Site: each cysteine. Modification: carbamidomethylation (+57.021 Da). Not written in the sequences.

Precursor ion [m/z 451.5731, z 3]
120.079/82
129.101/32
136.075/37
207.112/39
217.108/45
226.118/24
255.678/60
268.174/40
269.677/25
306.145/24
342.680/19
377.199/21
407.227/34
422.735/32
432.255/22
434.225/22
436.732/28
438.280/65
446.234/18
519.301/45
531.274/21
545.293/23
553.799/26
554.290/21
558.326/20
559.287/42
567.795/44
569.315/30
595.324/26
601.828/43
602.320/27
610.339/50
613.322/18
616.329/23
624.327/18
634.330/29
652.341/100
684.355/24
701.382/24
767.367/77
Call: KRLGMDGYRGIS (0.99)
Mods: none; Calculated mass: 1351.7031 Da; Precursor error: -4.1 ppm; Explained intensity: 43%; Protein match: Lysozyme C (LYZ, P61626); Protein positions: 31-42; Species: Homo sapiens; Precursor neutral mass: 1351.697 Da
Fragment assignments: 136.075 -> imm. Y | 268.174 -> b2-NH3 | 342.680 -> b6-NH3 2+ | 432.255 -> y4 | 438.280 -> b4-NH3 | 559.287 -> b10-NH3 2+ | 567.795 -> b10 2+ | 569.315 -> b5-NH3 | 595.324 -> y5 | 624.327 -> b11 2+ | 634.330 -> y6-H2O | 652.341 -> y6 | 684.355 -> b6-NH3 | 701.382 -> b6 | 767.367 -> y7

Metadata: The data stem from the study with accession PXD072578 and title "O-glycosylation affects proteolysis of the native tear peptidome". This sample is of Homo sapiens origin. Recorded for this sample: material: tear fluid; extract: endogenous peptides (10 kDa filtrate). The peptides were not produced by a protease digestion step. MS/MS on Orbitrap Eclipse, fragmentation by HCD.